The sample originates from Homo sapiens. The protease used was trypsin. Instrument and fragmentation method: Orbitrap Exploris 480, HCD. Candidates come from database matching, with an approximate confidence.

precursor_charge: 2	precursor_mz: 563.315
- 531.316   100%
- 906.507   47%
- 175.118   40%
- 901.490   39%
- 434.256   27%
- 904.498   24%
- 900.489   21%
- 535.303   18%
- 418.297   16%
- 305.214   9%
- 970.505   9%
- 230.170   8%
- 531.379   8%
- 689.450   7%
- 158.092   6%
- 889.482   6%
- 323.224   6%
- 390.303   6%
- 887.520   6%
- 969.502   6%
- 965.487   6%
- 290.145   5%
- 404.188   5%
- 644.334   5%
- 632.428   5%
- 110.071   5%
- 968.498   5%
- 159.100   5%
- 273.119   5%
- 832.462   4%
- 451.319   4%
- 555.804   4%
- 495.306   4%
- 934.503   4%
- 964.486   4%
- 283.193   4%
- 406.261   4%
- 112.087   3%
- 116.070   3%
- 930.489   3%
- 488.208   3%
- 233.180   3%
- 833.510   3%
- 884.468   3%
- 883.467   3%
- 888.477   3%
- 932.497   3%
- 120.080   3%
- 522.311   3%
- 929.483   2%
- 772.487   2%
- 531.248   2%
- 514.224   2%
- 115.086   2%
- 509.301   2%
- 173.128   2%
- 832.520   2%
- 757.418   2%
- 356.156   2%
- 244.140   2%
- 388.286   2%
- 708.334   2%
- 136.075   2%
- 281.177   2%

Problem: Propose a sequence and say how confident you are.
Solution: (tmtpro)-LITGM(ox)DR, probability 99%

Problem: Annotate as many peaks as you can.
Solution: precursor-CH4SO 2+ (531.316), y1 (175.118), b1 (418.297), intact tag (305.214), b2 (531.379), b4 (689.450), y1-NH3 (158.092), a1 (390.303), y2 (290.145), y6-CH4SO (644.334), b3 (632.428), y2-NH3 (273.119), R-NH3 immonium (112.087), b5-CH4SO (772.487), y5-CH4SO (531.248), y6 (708.334)

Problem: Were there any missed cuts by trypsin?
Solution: No site was missed.

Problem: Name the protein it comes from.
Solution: Peptidyl-prolyl cis-trans isomerase FKBP10 (FKBP10, Q96AY3), residues 98 to 104.